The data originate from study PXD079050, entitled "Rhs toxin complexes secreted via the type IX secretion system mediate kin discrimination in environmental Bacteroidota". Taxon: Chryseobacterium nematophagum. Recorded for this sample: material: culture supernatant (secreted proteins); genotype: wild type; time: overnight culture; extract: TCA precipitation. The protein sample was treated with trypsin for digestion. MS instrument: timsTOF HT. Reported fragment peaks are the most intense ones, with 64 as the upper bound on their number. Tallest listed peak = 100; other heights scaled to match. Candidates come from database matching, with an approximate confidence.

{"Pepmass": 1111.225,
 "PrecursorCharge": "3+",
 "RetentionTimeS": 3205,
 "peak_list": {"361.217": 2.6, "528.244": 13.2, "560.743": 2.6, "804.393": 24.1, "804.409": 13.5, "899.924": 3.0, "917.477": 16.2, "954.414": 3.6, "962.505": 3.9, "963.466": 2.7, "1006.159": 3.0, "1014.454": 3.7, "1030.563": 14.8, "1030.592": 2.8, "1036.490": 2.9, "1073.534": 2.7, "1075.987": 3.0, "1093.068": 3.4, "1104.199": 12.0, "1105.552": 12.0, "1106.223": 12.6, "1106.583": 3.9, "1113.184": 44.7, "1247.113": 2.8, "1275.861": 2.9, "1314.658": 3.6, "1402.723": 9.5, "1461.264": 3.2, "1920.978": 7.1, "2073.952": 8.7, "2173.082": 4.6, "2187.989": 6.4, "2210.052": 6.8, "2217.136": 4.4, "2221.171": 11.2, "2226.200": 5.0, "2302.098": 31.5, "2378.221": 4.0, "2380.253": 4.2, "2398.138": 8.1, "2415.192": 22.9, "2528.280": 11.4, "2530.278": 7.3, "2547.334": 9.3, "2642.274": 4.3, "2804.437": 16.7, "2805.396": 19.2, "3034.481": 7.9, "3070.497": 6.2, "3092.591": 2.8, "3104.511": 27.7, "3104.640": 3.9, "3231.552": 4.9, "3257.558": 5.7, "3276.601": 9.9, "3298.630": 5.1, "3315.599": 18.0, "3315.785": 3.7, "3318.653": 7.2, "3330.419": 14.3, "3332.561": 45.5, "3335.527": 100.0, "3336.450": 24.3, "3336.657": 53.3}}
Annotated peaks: y3 = 361.217, y7 = 804.393, y8 = 917.477, y9 = 1030.563, y23 = 2547.334, y25 = 2804.437, y25++ = 1402.723, y28 = 3104.511, b5 = 528.244, b17++ = 899.924, b21 = 2302.098, b22 = 2415.192, b23 = 2528.280, b24 = 2642.274, b28 = 3070.497, y23-NH3 = 2530.278, b22-NH3 = 2398.138, parent-NH3+++ = 1105.552
Candidate peptides:
#1 NLANDPC(+57.02)PAGFRVPTSTEFNILINNNTVSR (90%)
PTMs: carbamidomethylation on C7; Measured neutral mass: 3330.653 Da